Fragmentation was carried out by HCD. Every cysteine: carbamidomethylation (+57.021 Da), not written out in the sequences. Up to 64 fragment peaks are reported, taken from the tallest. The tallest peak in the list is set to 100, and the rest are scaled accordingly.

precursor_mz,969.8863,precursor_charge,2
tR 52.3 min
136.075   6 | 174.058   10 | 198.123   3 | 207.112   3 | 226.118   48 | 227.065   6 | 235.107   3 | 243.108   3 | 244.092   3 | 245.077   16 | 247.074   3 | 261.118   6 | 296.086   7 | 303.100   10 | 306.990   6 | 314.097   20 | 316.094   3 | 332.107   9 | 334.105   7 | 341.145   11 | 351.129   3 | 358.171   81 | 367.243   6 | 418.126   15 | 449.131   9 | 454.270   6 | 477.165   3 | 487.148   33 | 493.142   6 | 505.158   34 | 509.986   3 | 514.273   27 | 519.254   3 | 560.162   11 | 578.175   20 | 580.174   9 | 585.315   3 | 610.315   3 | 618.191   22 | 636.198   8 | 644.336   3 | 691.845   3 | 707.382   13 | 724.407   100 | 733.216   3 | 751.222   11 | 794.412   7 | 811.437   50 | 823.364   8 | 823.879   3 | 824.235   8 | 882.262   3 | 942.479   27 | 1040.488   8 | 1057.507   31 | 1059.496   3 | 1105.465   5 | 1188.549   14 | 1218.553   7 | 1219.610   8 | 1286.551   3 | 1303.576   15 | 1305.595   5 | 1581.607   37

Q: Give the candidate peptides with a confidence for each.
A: [Acetyl]-MEDSMDMDMSPLRPQN
Confidence: 99%
Also possible: nothing close

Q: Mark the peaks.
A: y(6) 724.407, y(3) 358.171, y(7) 811.437, internal-PQ 226.118, b(13) 1581.607, b(4) 505.158, b(4)-H2O 487.148, y(9) 1057.507, y(4) 514.273, y(8) 942.479, b(5)-H2O 618.191, internal-EDS-H2O 314.097, internal-ED 245.077, y(11) 1303.576, b(3) 418.126, y(10) 1188.549, y(6)-NH3 707.382, b(6) 751.222, y(3)-NH3 341.145, b(1) 174.058, b(2) 303.100, internal-DSMD 449.131, internal-EDS 332.107, b(5) 636.198, y(9)-NH3 1040.488, internal-DSM 334.105, y(7)-NH3 794.412, y(2) 261.118, internal-MDMD 493.142, internal-PLR 367.243, internal-ED-H2O 227.065, internal-PQ-CO 198.123, internal-MD 247.074, b(6)-H2O 733.216, y(2)-NH3 244.092, a(4) 477.165, b(7) 882.262, y(2)-H2O 243.108, internal-DSM-H2O 316.094, y(11)-NH3 1286.551

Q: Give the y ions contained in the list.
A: y2, y3, y4, y6, y7, y8, y9, y10 and y11.

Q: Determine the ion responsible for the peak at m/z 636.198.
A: m/z: 636.198 | Ion: b(5) | Description: the first 5 residues (MEDSM), charge 1+

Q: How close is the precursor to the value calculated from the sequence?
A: m/z calculated: 969.8887. Resulting error: -2.4 ppm.